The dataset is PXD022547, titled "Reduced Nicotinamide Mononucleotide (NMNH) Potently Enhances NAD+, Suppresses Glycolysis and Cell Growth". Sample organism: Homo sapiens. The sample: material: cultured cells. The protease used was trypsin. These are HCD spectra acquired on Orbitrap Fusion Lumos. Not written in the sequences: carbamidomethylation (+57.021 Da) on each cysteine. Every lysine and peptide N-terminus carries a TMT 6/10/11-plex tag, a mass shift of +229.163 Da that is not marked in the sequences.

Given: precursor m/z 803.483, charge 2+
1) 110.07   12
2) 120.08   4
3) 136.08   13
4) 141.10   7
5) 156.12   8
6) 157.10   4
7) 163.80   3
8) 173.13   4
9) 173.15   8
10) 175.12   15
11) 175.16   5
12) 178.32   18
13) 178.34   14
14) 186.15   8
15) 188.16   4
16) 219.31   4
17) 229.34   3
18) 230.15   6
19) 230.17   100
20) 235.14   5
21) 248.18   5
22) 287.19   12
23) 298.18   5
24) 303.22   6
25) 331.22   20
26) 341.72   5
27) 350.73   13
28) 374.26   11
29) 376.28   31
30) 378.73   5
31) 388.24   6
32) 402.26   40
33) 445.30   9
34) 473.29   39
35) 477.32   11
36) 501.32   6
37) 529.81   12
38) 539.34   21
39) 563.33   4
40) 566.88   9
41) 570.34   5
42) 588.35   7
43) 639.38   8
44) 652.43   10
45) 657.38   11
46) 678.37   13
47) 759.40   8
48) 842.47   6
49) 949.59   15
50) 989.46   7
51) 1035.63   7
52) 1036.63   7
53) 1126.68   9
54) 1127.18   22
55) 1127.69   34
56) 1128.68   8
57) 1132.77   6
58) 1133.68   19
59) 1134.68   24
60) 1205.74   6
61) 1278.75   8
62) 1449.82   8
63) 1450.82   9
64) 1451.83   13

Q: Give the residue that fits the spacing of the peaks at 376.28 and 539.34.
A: Here the gap is 163.06, a match for tyrosine (Y) with its residue mass of 163.06.

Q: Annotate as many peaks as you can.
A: 376.28 y1, 539.34 y2, 652.43 y3, 949.59 y6, 1036.63 y7, 1133.68 y8, 331.22 b1, 402.26 b2, 473.29 b3, 570.34 b4, 657.38 b5, 303.22 a1, 374.26 a2, 445.30 a3, 298.18 internal-PSL, 136.08 Imm-Y, 230.17 tag ion, 1134.68 y8 M+1

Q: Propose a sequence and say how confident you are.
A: TAAPSPSLLYK 0.99

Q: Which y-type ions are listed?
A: y1, y2, y3, y6, y7 and y8.

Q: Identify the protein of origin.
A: Death-inducer obliterator 1 (DIDO1, Q9BTC0), residues 519 to 529.

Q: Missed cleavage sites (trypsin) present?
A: The peptide contains none.

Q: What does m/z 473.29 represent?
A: m/z 473.29 is labelled b3, which refers to the first 3 residues (TAA), charge 1+.